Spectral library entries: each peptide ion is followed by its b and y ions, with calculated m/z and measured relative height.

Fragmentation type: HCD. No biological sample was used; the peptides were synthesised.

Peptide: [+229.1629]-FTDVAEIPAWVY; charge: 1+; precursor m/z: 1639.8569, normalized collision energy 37
377.239 11 b1
478.286 5 b2
593.313 81 b3
692.382 37 b4
763.419 58 b5
892.461 100 b6
1005.545 15 b7
1102.598 2 b8
1173.635 2 b9

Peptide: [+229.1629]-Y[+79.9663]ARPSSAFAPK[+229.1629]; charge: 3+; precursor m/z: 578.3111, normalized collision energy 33
237.168 21 y2++
272.686 2 y3++
350.673 46 b3++
376.276 28 y1
442.715 6 b5++
473.328 100 y2
486.231 10 b6++
521.750 18 b7++
544.366 33 y3
595.284 38 b8++
630.802 47 b9++
691.434 20 y4
700.338 5 b3
762.471 11 y5
849.503 5 y6
1033.588 10 y8
1189.560 2 b8
1260.598 4 b9

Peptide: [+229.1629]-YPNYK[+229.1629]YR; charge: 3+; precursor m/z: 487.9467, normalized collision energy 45
175.119 67 y1
338.182 12 y2
393.234 100 b1
429.755 3 y4++
486.777 3 y5++
490.286 4 b2
535.303 30 y6++
562.829 3 b5++
604.329 32 b3
695.440 2 y3
767.393 8 b4
858.503 2 y4
972.546 5 y5
1069.599 14 y6

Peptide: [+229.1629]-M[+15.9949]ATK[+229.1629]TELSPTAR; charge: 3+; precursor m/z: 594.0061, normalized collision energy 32
175.119 100 y1
568.823 33 b6++
616.364 67 y9++
644.373 33 y6
668.881 67 b8++
702.406 100 y11++
803.450 33 b11++

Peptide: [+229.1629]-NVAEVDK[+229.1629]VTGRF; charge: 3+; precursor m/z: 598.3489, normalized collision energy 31
166.086 9 y1
322.187 2 y2
344.213 11 b1
379.209 2 y3
443.282 13 b2
468.795 100 y6++
480.257 5 y4
514.319 10 b3
526.309 7 y7++
575.843 31 y8++
579.325 6 y5
607.861 31 b7++
640.364 5 y9++
643.361 32 b4
657.395 29 b8++
675.883 23 y10++
707.919 18 b9++
725.417 18 y11++
736.430 14 b10++
742.430 5 b5
857.457 58 b6
936.583 3 y6

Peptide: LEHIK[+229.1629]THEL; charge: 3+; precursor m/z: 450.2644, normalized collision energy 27
132.102 6 y1
243.134 42 b2
261.145 4 y2
380.193 21 b3
425.771 11 b5++
428.758 19 y5++
476.295 9 b6++
485.300 31 y6++
499.251 8 y4
544.824 30 b7++
553.830 100 y7++
609.346 23 b8++
618.351 54 y8++
856.509 6 y5